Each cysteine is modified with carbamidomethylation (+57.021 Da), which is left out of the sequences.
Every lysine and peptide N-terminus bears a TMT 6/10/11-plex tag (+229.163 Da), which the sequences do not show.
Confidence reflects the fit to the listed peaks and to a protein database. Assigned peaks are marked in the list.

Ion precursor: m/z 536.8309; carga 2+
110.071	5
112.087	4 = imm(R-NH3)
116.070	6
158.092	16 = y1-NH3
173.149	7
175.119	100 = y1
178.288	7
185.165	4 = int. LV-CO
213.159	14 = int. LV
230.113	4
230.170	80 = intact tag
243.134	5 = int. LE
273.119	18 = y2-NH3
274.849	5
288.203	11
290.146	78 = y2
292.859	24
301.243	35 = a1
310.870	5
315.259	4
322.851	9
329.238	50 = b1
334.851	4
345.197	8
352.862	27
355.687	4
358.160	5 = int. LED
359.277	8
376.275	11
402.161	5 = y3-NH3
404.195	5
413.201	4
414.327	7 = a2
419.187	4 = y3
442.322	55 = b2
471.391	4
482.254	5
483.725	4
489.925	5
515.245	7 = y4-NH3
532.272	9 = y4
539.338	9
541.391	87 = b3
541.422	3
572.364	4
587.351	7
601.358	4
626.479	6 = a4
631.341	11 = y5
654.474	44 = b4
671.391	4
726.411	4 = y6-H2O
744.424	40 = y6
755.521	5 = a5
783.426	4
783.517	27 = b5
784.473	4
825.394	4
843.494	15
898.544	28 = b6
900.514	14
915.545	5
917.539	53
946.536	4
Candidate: VLVLEDR, secure, 99%
Elemental formula: C45[13C]4H86N11[15N]O14
Monoisotopic mass: 1071.6491 Da
Precursor error: -1.7 ppm
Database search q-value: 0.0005
From protein: Microtubule-associated protein 1A (Map1a, Q9QYR6)
Position in protein: 1479-1485
Organism: Mus musculus
Neutral mass: 1071.647 Da
Order not shown by the fragments: none

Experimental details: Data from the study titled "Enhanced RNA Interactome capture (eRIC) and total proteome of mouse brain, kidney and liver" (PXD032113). The biological source of the sample is Mus musculus. The protease used was trypsin. Spectrometer: Orbitrap Fusion Lumos.